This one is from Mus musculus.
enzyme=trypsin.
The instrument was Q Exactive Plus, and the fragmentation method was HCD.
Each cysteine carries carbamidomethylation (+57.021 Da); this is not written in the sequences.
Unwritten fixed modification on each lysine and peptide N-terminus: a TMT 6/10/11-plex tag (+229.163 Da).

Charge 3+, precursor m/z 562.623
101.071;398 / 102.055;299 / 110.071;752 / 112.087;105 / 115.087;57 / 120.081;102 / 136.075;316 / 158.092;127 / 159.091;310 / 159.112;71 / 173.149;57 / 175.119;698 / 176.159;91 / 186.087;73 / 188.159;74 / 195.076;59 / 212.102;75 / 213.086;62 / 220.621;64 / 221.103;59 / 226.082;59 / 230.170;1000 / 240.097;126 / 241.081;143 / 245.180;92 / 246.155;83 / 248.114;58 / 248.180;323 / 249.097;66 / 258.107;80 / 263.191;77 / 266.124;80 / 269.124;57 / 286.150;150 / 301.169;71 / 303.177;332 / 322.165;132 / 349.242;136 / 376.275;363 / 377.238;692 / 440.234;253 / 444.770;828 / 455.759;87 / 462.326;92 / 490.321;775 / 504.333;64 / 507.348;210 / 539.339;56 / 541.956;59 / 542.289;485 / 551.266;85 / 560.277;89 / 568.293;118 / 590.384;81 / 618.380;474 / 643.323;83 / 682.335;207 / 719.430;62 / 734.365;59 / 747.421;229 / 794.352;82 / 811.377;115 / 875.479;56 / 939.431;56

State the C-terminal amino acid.
R, that is, arginine.

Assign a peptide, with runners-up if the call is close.
1. FLQEQENQHQR, 99%

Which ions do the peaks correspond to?
101.071 imm Q; 102.055 imm E; 110.071 imm H; 112.087 imm R-NH3; 120.081 imm F; 158.092 y1-NH3; 175.119 y1; 220.621 y3 2+; 230.170 cleaved tag; 240.097 int(QE-H2O); 258.107 int(QE); 266.124 int(QH); 286.150 y2-NH3; 303.177 y2; 349.242 a1; 377.238 b1; 440.234 y3; 462.326 a2; 490.321 b2; 551.266 y4-NH3; 568.293 y4; 590.384 a3; 618.380 b3; 682.335 y5; 719.430 a4; 747.421 b4; 794.352 y6-NH3; 811.377 y6; 875.479 b5; 939.431 y7

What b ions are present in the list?
b1, b2, b3, b4 and b5.

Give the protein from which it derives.
Coiled-coil domain-containing protein 88B (Ccdc88b, Q4QRL3), residues 910 to 920.